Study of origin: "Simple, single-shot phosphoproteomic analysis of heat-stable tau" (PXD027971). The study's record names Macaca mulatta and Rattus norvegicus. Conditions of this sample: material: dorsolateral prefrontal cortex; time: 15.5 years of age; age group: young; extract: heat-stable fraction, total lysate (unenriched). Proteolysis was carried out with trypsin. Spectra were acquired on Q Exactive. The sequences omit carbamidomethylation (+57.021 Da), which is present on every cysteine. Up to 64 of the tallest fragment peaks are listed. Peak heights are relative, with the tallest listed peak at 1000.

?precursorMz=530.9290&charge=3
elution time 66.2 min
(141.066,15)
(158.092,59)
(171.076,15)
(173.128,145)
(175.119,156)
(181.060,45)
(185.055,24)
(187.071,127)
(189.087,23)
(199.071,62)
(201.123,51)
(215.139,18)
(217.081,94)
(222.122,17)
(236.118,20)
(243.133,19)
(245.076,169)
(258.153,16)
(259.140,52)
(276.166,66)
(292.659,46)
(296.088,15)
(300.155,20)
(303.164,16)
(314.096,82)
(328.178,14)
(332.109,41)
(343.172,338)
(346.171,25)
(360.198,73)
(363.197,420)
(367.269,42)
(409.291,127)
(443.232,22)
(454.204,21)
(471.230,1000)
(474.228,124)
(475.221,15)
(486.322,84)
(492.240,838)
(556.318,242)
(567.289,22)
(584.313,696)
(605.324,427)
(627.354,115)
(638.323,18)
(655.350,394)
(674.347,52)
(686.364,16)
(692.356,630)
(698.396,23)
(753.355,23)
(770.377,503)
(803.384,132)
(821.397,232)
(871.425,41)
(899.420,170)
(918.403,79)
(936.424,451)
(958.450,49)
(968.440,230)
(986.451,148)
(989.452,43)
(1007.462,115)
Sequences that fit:
1. RADQLADESLESTR (99%)
Mods: none
Calculated monoisotopic mass: 1589.7645 Da
Matched intensity: 94%
Stretches of unproven order: R1-D3
Annotation:
y(1)-NH3	158.092
int. ST-H2O	171.076
int. SL-CO	173.128
y(1)	175.119
int. AD	187.071
int. ST	189.087
int. ES-H2O	199.071
int. SL	201.123
int. LE-CO	215.139
int. ES	217.081
b(4)^2+	236.118
int. LE	243.133
int. DE	245.076
y(2)-H2O	258.153
y(2)-NH3	259.140
y(2)	276.166
b(5)^2+	292.659
int. LAD	300.155
y(5)^2+	303.164
int. DES-H2O	314.096
b(6)^2+	328.178
int. DES	332.109
b(3)	343.172
y(3)-NH3	346.171
y(3)	363.197
a(4)	443.232
b(4)-NH3	454.204
b(4)	471.230
y(4)-H2O	474.228
y(4)	492.240
a(5)	556.318
b(5)-NH3	567.289
b(5)	584.313
y(5)	605.324
a(6)	627.354
b(6)-NH3	638.323
b(6)	655.350
y(6)-H2O	674.347
y(6)	692.356
b(7)-NH3	753.355
b(7)	770.377
y(7)-H2O	803.384
y(7)	821.397
a(8)	871.425
b(8)	899.420
y(8)	936.424
a(9)	958.450
b(9)-H2O	968.440
b(9)	986.451
y(9)-H2O	989.452
y(9)	1007.462